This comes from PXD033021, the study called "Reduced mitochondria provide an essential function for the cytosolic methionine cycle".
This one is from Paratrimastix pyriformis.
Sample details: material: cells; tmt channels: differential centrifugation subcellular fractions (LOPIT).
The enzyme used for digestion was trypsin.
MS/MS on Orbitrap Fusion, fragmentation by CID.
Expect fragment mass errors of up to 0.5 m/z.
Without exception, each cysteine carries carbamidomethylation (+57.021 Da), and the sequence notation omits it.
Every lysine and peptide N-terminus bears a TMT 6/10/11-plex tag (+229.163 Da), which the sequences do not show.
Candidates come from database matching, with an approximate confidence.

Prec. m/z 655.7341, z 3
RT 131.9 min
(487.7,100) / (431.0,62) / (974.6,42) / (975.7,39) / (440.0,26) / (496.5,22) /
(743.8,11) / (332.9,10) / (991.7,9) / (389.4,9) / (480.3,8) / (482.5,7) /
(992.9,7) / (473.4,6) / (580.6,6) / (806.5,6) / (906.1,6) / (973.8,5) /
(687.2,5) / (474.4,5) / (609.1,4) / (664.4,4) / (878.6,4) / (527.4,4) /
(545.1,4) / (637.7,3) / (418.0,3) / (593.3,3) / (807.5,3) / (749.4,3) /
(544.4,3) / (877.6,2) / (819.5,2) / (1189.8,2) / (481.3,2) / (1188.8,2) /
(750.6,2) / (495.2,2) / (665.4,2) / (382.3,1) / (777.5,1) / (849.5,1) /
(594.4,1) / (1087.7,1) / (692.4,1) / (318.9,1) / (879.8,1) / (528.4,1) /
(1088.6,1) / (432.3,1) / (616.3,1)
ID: LLAHITIPAGGVLPNIH, almost certain
Monoisotopic mass: 1964.1774 Da | Precursor mass error: +1.6 ppm | Bond coverage: 11 of 16 | Precursor neutral mass: 1964.180 Da | Cleavage: one end was not made by the enzyme | Order taken from the database: L1-A3, P14-H17
Fragment ions: 332.9 is b4^2, 389.4 is b5^2, 431.0 is b6-H2O^2 or y9-NH3^2, 440.0 is b6^2, 480.3 is y4, 481.3 is y4 M+1, 487.7 is y10^2, 496.5 is b7^2, 527.4 is b3, 528.4 is b3 M+1, 544.4 is y11^2, 545.1 is b8^2, 580.6 is b9^2, 593.3 is y5, 594.4 is y5 M+1, 609.1 is b10^2, 637.7 is b11^2, 664.4 is b4, 665.4 is b4 M+1, 687.2 is b12^2, 743.8 is b13^2, 749.4 is y7, 750.6 is y7 M+1, 806.5 is y8, 807.5 is y8 M+1, 877.6 is y9, 878.6 is b6, 879.8 is b6 M+1, 974.6 is y10, 991.7 is b7, 1087.7 is y11